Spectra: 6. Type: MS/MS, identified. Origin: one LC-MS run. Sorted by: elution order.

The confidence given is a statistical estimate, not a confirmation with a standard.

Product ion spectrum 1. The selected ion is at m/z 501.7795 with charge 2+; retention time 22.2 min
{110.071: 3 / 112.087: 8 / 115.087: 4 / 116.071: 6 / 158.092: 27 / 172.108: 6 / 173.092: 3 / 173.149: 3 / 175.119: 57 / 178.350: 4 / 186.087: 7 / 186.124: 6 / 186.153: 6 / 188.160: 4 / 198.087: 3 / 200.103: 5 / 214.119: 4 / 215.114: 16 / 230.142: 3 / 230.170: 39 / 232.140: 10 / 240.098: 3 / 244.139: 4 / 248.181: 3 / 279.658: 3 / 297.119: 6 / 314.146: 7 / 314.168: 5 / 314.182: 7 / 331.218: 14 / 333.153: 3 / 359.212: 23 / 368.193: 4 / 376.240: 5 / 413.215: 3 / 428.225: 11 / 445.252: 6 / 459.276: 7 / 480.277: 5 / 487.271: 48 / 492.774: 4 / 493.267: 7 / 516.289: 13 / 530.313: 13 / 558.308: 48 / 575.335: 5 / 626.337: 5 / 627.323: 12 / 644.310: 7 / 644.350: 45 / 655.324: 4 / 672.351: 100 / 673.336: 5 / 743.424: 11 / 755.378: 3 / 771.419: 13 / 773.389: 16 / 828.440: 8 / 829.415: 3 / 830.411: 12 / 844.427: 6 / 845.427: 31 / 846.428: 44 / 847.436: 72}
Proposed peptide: (+229.16)-EQANVGR
Match probability: 99%
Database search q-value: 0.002
Explained peaks:
{110.071: 3 n/a / 112.087: 8 imm R-NH3 / 115.087: 4 n/a / 116.071: 6 n/a / 158.092: 27 y1-NH3 / 172.108: 6 int(QA-CO) / 173.092: 3 n/a / 173.149: 3 n/a / 175.119: 57 y1 / 178.350: 4 n/a / 186.087: 7 int(AN) / 186.124: 6 int(NV-CO) / 186.153: 6 n/a / 188.160: 4 n/a / 198.087: 3 n/a / 200.103: 5 int(QA) / 214.119: 4 int(NV) / 215.114: 16 y2-NH3 / 230.142: 3 n/a / 230.170: 39 whole tag / 232.140: 10 y2 / 240.098: 3 n/a / 244.139: 4 n/a / 248.181: 3 n/a / 279.658: 3 n/a / 297.119: 6 n/a / 314.146: 7 int(QAN) / 314.168: 5 n/a / 314.182: 7 y3-NH3 / 331.218: 14 a1 / 333.153: 3 n/a / 359.212: 23 b1 / 368.193: 4 n/a / 376.240: 5 n/a / 413.215: 3 int(QANV) / 428.225: 11 y4-NH3 / 445.252: 6 y4 / 459.276: 7 a2 / 480.277: 5 n/a / 487.271: 48 b2 / 492.774: 4 prec-H2O 2+ / 493.267: 7 prec-NH3 2+ / 516.289: 13 y5 / 530.313: 13 a3 / 558.308: 48 b3 / 575.335: 5 n/a / 626.337: 5 n/a / 627.323: 12 y6-NH3 / 644.310: 7 n/a / 644.350: 45 y6 / 655.324: 4 b4-NH3 / 672.351: 100 b4 / 673.336: 5 n/a / 743.424: 11 a5 / 755.378: 3 n/a / 771.419: 13 b5 / 773.389: 16 n/a / 828.440: 8 b6 / 829.415: 3 n/a / 830.411: 12 n/a / 844.427: 6 n/a / 845.427: 31 n/a / 846.428: 44 n/a / 847.436: 72 n/a}

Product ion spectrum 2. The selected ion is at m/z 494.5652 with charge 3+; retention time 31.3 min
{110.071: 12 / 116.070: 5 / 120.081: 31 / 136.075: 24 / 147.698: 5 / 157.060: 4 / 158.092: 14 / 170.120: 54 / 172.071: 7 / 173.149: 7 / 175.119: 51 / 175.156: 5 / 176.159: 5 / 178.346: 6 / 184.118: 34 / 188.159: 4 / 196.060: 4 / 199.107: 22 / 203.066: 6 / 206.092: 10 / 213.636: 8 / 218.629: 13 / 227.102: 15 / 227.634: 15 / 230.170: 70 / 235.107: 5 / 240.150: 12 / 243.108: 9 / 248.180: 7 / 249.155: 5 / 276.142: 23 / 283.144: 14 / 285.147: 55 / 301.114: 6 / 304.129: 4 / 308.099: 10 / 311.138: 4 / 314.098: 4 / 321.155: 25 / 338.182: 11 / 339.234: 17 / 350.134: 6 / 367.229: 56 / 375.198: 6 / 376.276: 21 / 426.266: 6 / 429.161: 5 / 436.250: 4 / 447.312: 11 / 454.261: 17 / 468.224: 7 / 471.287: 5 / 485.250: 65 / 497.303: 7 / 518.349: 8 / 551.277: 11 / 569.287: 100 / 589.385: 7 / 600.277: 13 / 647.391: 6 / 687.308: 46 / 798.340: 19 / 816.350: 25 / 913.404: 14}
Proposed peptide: (+229.16)-HSDPESDFYR
Match probability: 99%
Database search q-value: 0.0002
Explained peaks:
{110.071: 12 imm H / 116.070: 5 n/a / 120.081: 31 imm F / 136.075: 24 imm Y / 147.698: 5 n/a / 157.060: 4 n/a / 158.092: 14 y1-NH3 / 170.120: 54 n/a / 172.071: 7 n/a / 173.149: 7 n/a / 175.119: 51 y1 / 175.156: 5 n/a / 176.159: 5 n/a / 178.346: 6 n/a / 184.118: 34 b1 2+ / 188.159: 4 n/a / 196.060: 4 n/a / 199.107: 22 int(PE-CO) / 203.066: 6 int(SD) / 206.092: 10 n/a / 213.636: 8 n/a / 218.629: 13 b2-H2O 2+ / 227.102: 15 int(PE) / 227.634: 15 b2 2+ / 230.170: 70 whole tag / 235.107: 5 n/a / 240.150: 12 n/a / 243.108: 9 n/a / 248.180: 7 n/a / 249.155: 5 n/a / 276.142: 23 b3-H2O 2+ / 283.144: 14 int(FY-CO) / 285.147: 55 b3 2+ / 301.114: 6 n/a / 304.129: 4 n/a / 308.099: 10 n/a / 311.138: 4 int(FY) / 314.098: 4 n/a / 321.155: 25 y2-NH3 / 338.182: 11 y2 / 339.234: 17 a1 / 350.134: 6 int(SDF) / 367.229: 56 b1 / 375.198: 6 n/a / 376.276: 21 n/a / 426.266: 6 a2 / 429.161: 5 int(SDPE) / 436.250: 4 b2-H2O / 447.312: 11 n/a / 454.261: 17 b2 / 468.224: 7 y3-NH3 / 471.287: 5 n/a / 485.250: 65 y3 / 497.303: 7 n/a / 518.349: 8 n/a / 551.277: 11 b3-H2O / 569.287: 100 b3 / 589.385: 7 n/a / 600.277: 13 y4 / 647.391: 6 n/a / 687.308: 46 y5 / 798.340: 19 y6-H2O / 816.350: 25 y6 / 913.404: 14 y7}

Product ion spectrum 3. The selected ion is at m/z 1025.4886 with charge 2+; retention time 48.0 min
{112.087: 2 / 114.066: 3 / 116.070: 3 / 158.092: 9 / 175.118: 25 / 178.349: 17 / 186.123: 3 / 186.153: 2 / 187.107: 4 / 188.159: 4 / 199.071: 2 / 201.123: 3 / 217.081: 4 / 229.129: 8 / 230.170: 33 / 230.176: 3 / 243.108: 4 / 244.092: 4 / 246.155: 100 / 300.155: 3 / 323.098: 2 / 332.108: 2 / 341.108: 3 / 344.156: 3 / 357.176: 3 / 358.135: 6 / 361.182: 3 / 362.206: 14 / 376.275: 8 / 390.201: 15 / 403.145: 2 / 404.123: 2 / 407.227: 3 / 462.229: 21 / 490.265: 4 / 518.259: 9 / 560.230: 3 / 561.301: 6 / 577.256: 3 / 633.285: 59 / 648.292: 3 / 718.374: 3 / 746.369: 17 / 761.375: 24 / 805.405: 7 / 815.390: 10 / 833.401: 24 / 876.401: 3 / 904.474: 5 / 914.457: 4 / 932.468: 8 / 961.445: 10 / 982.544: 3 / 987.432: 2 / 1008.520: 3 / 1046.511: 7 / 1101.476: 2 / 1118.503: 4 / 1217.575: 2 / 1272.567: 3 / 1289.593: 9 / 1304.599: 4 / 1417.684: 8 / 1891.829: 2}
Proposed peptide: (+229.16)-C(+57.02)QDLSVNQDLADTDAR
Match probability: 99%
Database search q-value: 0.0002; Source protein: Annexin A1 (Anxa1, P10107)
Explained peaks:
{112.087: 2 imm R-NH3 / 114.066: 3 n/a / 116.070: 3 n/a / 158.092: 9 y1-NH3 / 175.118: 25 y1 / 178.349: 17 n/a / 186.123: 3 n/a / 186.153: 2 n/a / 187.107: 4 int(SV) / 188.159: 4 n/a / 199.071: 2 int(DT-H2O) / 201.123: 3 int(LS) / 217.081: 4 int(DT) / 229.129: 8 y2-NH3 / 230.170: 33 whole tag / 230.176: 3 n/a / 243.108: 4 int(NQ) / 244.092: 4 int(QD) / 246.155: 100 y2 / 300.155: 3 int(DLA) / 323.098: 2 n/a / 332.108: 2 int(DTD) / 341.108: 3 n/a / 344.156: 3 y3-NH3 / 357.176: 3 int(QDL) / 358.135: 6 int(NQD) / 361.182: 3 y3 / 362.206: 14 a1 / 376.275: 8 n/a / 390.201: 15 b1 / 403.145: 2 int(ADTD) / 404.123: 2 n/a / 407.227: 3 n/a / 462.229: 21 y4 / 490.265: 4 a2 / 518.259: 9 b2 / 560.230: 3 y5-NH3 / 561.301: 6 n/a / 577.256: 3 y5 / 633.285: 59 b3 / 648.292: 3 y6 / 718.374: 3 a4 / 746.369: 17 b4 / 761.375: 24 y7 / 805.405: 7 a5 / 815.390: 10 b5-H2O / 833.401: 24 b5 / 876.401: 3 y8 / 904.474: 5 a6 / 914.457: 4 b6-H2O / 932.468: 8 b6 / 961.445: 10 n/a / 982.544: 3 n/a / 987.432: 2 y9-NH3 / 1008.520: 3 n/a / 1046.511: 7 b7 / 1101.476: 2 y10-NH3 / 1118.503: 4 y10 / 1217.575: 2 y11 / 1272.567: 3 b9-NH3 / 1289.593: 9 b9 / 1304.599: 4 y12 / 1417.684: 8 y13 / 1891.829: 2 n/a}

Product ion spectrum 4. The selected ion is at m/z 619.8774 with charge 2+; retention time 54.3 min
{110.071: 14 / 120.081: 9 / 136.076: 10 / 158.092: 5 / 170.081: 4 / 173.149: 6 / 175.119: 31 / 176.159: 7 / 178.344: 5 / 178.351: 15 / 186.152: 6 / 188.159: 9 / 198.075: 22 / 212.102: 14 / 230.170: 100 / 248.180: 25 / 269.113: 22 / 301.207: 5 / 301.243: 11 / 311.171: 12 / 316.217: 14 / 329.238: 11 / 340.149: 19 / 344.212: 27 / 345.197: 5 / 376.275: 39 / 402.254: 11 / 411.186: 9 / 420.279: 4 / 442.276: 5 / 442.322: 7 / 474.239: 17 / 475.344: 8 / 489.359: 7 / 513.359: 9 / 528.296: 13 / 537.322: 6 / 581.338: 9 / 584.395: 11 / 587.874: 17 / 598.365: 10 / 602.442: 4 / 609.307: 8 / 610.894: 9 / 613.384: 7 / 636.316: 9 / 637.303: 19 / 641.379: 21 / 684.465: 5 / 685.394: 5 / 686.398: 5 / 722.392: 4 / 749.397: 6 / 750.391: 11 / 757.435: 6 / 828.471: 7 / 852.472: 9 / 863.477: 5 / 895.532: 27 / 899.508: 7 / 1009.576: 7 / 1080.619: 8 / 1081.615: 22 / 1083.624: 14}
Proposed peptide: (+229.16)-NPSIPNVLR
Match probability: 90%
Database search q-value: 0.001; Source protein: N-acyl-phosphatidylethanolamine-hydrolyzing phospholipase D (NAPEPLD, Q6IQ20)
Explained peaks:
{110.071: 14 n/a / 120.081: 9 n/a / 136.076: 10 n/a / 158.092: 5 y1-NH3 / 170.081: 4 n/a / 173.149: 6 n/a / 175.119: 31 y1 / 176.159: 7 n/a / 178.344: 5 n/a / 178.351: 15 n/a / 186.152: 6 n/a / 188.159: 9 n/a / 198.075: 22 n/a / 212.102: 14 n/a / 230.170: 100 whole tag / 248.180: 25 n/a / 269.113: 22 n/a / 301.207: 5 n/a / 301.243: 11 n/a / 311.171: 12 int(PNV) / 316.217: 14 a1 / 329.238: 11 n/a / 340.149: 19 n/a / 344.212: 27 b1 / 345.197: 5 n/a / 376.275: 39 n/a / 402.254: 11 n/a / 411.186: 9 n/a / 420.279: 4 n/a / 442.276: 5 n/a / 442.322: 7 n/a / 474.239: 17 n/a / 475.344: 8 n/a / 489.359: 7 n/a / 513.359: 9 n/a / 528.296: 13 b3 / 537.322: 6 n/a / 581.338: 9 y5-NH3 / 584.395: 11 n/a / 587.874: 17 n/a / 598.365: 10 y5 / 602.442: 4 n/a / 609.307: 8 n/a / 610.894: 9 n/a / 613.384: 7 a4 / 636.316: 9 n/a / 637.303: 19 n/a / 641.379: 21 b4 / 684.465: 5 n/a / 685.394: 5 n/a / 686.398: 5 n/a / 722.392: 4 n/a / 749.397: 6 n/a / 750.391: 11 n/a / 757.435: 6 n/a / 828.471: 7 n/a / 852.472: 9 b6 / 863.477: 5 n/a / 895.532: 27 y8 / 899.508: 7 n/a / 1009.576: 7 n/a / 1080.619: 8 n/a / 1081.615: 22 n/a / 1083.624: 14 n/a}

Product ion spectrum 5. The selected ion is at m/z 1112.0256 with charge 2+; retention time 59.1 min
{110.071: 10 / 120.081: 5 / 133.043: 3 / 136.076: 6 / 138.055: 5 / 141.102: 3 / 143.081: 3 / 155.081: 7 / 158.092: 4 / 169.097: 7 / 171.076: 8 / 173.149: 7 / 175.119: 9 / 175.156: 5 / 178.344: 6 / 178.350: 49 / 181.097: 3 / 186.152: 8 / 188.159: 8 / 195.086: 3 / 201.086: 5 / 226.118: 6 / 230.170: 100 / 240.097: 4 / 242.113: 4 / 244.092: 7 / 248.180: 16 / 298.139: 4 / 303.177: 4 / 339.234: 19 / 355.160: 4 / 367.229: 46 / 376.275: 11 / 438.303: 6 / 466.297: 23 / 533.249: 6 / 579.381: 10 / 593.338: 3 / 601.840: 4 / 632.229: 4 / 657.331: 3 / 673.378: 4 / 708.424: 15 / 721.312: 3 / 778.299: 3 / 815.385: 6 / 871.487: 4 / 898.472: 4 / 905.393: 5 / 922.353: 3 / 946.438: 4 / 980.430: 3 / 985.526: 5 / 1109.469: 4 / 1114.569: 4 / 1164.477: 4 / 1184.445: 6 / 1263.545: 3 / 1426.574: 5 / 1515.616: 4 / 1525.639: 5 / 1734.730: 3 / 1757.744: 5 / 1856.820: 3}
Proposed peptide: (+229.16)-HVLEYNEERDDFDLEA
Match probability: 99%
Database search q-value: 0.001; Source protein: U3 small nucleolar ribonucleoprotein protein IMP3 (IMP3, Q9NV31)
Explained peaks:
{110.071: 10 imm H / 120.081: 5 imm F / 133.043: 3 n/a / 136.076: 6 imm Y / 138.055: 5 n/a / 141.102: 3 n/a / 143.081: 3 n/a / 155.081: 7 n/a / 158.092: 4 n/a / 169.097: 7 n/a / 171.076: 8 n/a / 173.149: 7 n/a / 175.119: 9 n/a / 175.156: 5 n/a / 178.344: 6 n/a / 178.350: 49 n/a / 181.097: 3 n/a / 186.152: 8 n/a / 188.159: 8 n/a / 195.086: 3 n/a / 201.086: 5 y2-H2O / 226.118: 6 n/a / 230.170: 100 whole tag / 240.097: 4 n/a / 242.113: 4 n/a / 244.092: 7 n/a / 248.180: 16 n/a / 298.139: 4 n/a / 303.177: 4 n/a / 339.234: 19 a1 / 355.160: 4 n/a / 367.229: 46 b1 / 376.275: 11 n/a / 438.303: 6 a2 / 466.297: 23 b2 / 533.249: 6 n/a / 579.381: 10 b3 / 593.338: 3 n/a / 601.840: 4 n/a / 632.229: 4 n/a / 657.331: 3 n/a / 673.378: 4 n/a / 708.424: 15 b4 / 721.312: 3 n/a / 778.299: 3 n/a / 815.385: 6 b11 2+ / 871.487: 4 b5 / 898.472: 4 n/a / 905.393: 5 n/a / 922.353: 3 n/a / 946.438: 4 b13 2+ / 980.430: 3 y8 / 985.526: 5 b6 / 1109.469: 4 y9 / 1114.569: 4 b7 / 1164.477: 4 n/a / 1184.445: 6 n/a / 1263.545: 3 n/a / 1426.574: 5 n/a / 1515.616: 4 y12 / 1525.639: 5 n/a / 1734.730: 3 n/a / 1757.744: 5 y14 / 1856.820: 3 y15}

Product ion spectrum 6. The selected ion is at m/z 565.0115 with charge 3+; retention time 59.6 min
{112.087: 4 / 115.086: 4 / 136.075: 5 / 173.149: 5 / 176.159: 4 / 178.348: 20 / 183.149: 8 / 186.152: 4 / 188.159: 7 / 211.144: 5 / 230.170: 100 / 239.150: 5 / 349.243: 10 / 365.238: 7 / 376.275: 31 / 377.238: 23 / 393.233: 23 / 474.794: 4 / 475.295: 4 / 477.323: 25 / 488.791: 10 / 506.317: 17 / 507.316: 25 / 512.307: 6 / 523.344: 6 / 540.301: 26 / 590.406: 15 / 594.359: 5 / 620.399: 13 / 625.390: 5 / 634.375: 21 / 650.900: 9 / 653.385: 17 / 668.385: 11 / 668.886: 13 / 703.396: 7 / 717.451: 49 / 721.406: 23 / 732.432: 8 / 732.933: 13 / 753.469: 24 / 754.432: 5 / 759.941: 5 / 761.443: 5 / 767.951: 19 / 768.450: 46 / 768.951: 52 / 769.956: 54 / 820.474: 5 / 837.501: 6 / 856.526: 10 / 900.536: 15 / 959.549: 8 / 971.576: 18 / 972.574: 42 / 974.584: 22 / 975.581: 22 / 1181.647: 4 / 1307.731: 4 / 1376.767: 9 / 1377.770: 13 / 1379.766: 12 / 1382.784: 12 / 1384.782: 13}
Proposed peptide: (+229.16)-YLQSVRPLMK(+229.16)
Match probability: 99%
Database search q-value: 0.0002; Source protein: Carnitine O-palmitoyltransferase 1, liver isoform (CPT1A, P50416)
Explained peaks:
{112.087: 4 imm R-NH3 / 115.086: 4 n/a / 136.075: 5 imm Y / 173.149: 5 n/a / 176.159: 4 n/a / 178.348: 20 n/a / 183.149: 8 n/a / 186.152: 4 n/a / 188.159: 7 n/a / 211.144: 5 n/a / 230.170: 100 whole tag / 239.150: 5 n/a / 349.243: 10 n/a / 365.238: 7 a1 / 376.275: 31 y1 / 377.238: 23 n/a / 393.233: 23 b1 / 474.794: 4 n/a / 475.295: 4 n/a / 477.323: 25 n/a / 488.791: 10 b6 2+ / 506.317: 17 b2 / 507.316: 25 y2 / 512.307: 6 n/a / 523.344: 6 n/a / 540.301: 26 n/a / 590.406: 15 n/a / 594.359: 5 y8 2+ / 620.399: 13 y3 / 625.390: 5 n/a / 634.375: 21 b3 / 650.900: 9 y9 2+ / 653.385: 17 n/a / 668.385: 11 n/a / 668.886: 13 n/a / 703.396: 7 b4-H2O / 717.451: 49 y4 / 721.406: 23 b4 / 732.432: 8 n/a / 732.933: 13 n/a / 753.469: 24 n/a / 754.432: 5 n/a / 759.941: 5 n/a / 761.443: 5 n/a / 767.951: 19 n/a / 768.450: 46 n/a / 768.951: 52 n/a / 769.956: 54 n/a / 820.474: 5 b5 / 837.501: 6 n/a / 856.526: 10 y5-NH3 / 900.536: 15 n/a / 959.549: 8 b6-NH3 / 971.576: 18 n/a / 972.574: 42 n/a / 974.584: 22 n/a / 975.581: 22 n/a / 1181.647: 4 n/a / 1307.731: 4 n/a / 1376.767: 9 n/a / 1377.770: 13 n/a / 1379.766: 12 n/a / 1382.784: 12 n/a / 1384.782: 13 n/a}

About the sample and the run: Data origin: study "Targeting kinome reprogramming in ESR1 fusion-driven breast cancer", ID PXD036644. Species listed for the study: Homo sapiens and Mus musculus. Sample conditions: material: patient-derived xenograft tumor; clinical group: ER-positive breast cancer; fraction: 05. The proteins had been digested by trypsin. MS/MS on LTQ Orbitrap, fragmentation by HCD.